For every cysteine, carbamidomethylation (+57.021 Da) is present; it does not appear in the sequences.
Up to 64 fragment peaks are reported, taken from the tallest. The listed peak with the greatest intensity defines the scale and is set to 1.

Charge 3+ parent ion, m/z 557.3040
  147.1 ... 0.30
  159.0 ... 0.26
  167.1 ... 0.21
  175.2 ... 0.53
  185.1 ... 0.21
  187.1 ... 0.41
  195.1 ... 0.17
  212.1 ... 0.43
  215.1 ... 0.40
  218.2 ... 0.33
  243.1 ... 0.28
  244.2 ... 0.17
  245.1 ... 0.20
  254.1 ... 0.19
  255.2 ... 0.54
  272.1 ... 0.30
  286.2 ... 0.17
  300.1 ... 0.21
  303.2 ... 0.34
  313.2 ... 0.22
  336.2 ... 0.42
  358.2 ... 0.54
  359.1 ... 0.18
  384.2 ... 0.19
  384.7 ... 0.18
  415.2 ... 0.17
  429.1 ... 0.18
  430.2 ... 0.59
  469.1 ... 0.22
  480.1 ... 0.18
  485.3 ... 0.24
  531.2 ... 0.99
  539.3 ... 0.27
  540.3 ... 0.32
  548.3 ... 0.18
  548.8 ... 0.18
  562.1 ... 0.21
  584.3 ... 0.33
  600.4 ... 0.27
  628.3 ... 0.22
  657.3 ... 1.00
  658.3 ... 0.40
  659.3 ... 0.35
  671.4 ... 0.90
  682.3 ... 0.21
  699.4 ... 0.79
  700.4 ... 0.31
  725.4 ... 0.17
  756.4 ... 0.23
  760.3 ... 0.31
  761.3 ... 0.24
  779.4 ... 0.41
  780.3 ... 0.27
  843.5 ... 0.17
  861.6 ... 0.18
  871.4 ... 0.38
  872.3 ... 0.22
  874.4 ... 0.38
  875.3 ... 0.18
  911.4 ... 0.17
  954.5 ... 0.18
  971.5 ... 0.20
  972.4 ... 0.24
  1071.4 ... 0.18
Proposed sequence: [Formyl]-RKTTLAPNTQTASPR
Chance of being right: 65%
Measured neutral mass: 1668.890 Da
Fragment assignments:
  147.1 ... 0.30 = ?
  159.0 ... 0.26 = ?
  167.1 ... 0.21 = ?
  175.2 ... 0.53 = y1
  185.1 ... 0.21 = b1
  187.1 ... 0.41 = ?
  195.1 ... 0.17 = ?
  212.1 ... 0.43 = ?
  215.1 ... 0.40 = ?
  218.2 ... 0.33 = ?
  243.1 ... 0.28 = ?
  244.2 ... 0.17 = ?
  245.1 ... 0.20 = ?
  254.1 ... 0.19 = y2-H2O
  255.2 ... 0.54 = ?
  272.1 ... 0.30 = y2
  286.2 ... 0.17 = ?
  300.1 ... 0.21 = ?
  303.2 ... 0.34 = ?
  313.2 ... 0.22 = b2
  336.2 ... 0.42 = ?
  358.2 ... 0.54 = ?
  359.1 ... 0.18 = ?
  384.2 ... 0.19 = ?
  384.7 ... 0.18 = ?
  415.2 ... 0.17 = ?
  429.1 ... 0.18 = ?
  430.2 ... 0.59 = y4
  469.1 ... 0.22 = ?
  480.1 ... 0.18 = ?
  485.3 ... 0.24 = ?
  531.2 ... 0.99 = y5
  539.3 ... 0.27 = ?
  540.3 ... 0.32 = ?
  548.3 ... 0.18 = ?
  548.8 ... 0.18 = ?
  562.1 ... 0.21 = ?
  584.3 ... 0.33 = ?
  600.4 ... 0.27 = a5
  628.3 ... 0.22 = b5
  657.3 ... 1.00 = ?
  658.3 ... 0.40 = ?
  659.3 ... 0.35 = ?
  671.4 ... 0.90 = ?
  682.3 ... 0.21 = b6-NH3
  699.4 ... 0.79 = b6
  700.4 ... 0.31 = b6 M+1
  725.4 ... 0.17 = ?
  756.4 ... 0.23 = ?
  760.3 ... 0.31 = y7
  761.3 ... 0.24 = ?
  779.4 ... 0.41 = ?
  780.3 ... 0.27 = ?
  843.5 ... 0.17 = ?
  861.6 ... 0.18 = ?
  871.4 ... 0.38 = ?
  872.3 ... 0.22 = ?
  874.4 ... 0.38 = y8
  875.3 ... 0.18 = y8 M+1
  911.4 ... 0.17 = ?
  954.5 ... 0.18 = y9-NH3
  971.5 ... 0.20 = y9
  972.4 ... 0.24 = ?
  1071.4 ... 0.18 = ?

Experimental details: The analysed material came from Escherichia coli. The sample: material: cells. The protease here was trypsin. The measurements were made on Orbitrap Fusion Lumos. MS2 resolution: low (0.5 m/z tolerance).